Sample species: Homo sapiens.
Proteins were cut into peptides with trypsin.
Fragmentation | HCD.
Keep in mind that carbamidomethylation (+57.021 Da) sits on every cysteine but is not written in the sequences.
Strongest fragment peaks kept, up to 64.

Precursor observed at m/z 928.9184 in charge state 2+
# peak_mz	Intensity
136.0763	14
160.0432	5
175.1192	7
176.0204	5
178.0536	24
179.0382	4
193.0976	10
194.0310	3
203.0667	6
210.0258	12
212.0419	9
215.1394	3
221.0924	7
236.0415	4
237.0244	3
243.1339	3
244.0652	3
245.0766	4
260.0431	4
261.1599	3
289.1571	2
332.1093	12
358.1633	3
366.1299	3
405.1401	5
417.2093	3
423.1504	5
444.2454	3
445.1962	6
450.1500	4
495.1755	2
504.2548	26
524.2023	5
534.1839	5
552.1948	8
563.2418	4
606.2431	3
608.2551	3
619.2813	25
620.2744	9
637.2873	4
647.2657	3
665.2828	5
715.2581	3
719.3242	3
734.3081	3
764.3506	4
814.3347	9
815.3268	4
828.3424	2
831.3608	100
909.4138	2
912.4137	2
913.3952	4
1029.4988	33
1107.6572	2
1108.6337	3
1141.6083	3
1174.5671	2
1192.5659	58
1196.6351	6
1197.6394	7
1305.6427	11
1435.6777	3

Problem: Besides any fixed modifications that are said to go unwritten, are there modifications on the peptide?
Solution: No, none to report.

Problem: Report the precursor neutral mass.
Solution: Evaluating 2 × (m/z − 1.00728) gives 1855.822 Da.

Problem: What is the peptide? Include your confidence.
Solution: GYSDEIYVVPDDSQNR, very high

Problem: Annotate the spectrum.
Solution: 175.1192 y(1)+, 504.2548 y(4)+, 619.2813 y(5)+, 734.3081 y(6)+, 831.3608 y(7)+, 1029.4988 y(9)+, 1192.5659 y(10)+, 1305.6427 y(11)+, 221.0924 b(2)+, 423.1504 b(4)+, 552.1948 b(5)+, 665.2828 b(6)+, 828.3424 b(7)+, 814.3347 y(7)-NH3+, 912.4137 y(8)-H2O+, 913.3952 y(8)-NH3+, 405.1401 b(4)-H2O+, 534.1839 b(5)-H2O+, 647.2657 b(6)-H2O+, 193.0976 a(2)+, 524.2023 a(5)+, 637.2873 a(6)+, 203.0667 int SD, 215.1394 int EI-CO, 243.1339 int EI, 245.0766 int DE, 332.1093 int SDE, 358.1633 int DEI, 366.1299 int YSD, 445.1962 int SDEI, 495.1755 int YSDE, 136.0763 immonium Y

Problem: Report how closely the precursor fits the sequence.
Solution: Theoretical m/z = 928.9185, thus error = -0.1 ppm.

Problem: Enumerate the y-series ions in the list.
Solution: y1, y4, y5, y6, y7, y9, y10 and y11.

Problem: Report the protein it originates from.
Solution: Rho GTPase-activating protein 5 (ARHGAP5, Q13017), residues 1103 to 1118.

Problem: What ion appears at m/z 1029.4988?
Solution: The peak at m/z 1029.4988 is assigned to y(9)+, which represents the last 9 residues (VVPDDSQNR), charge 1+.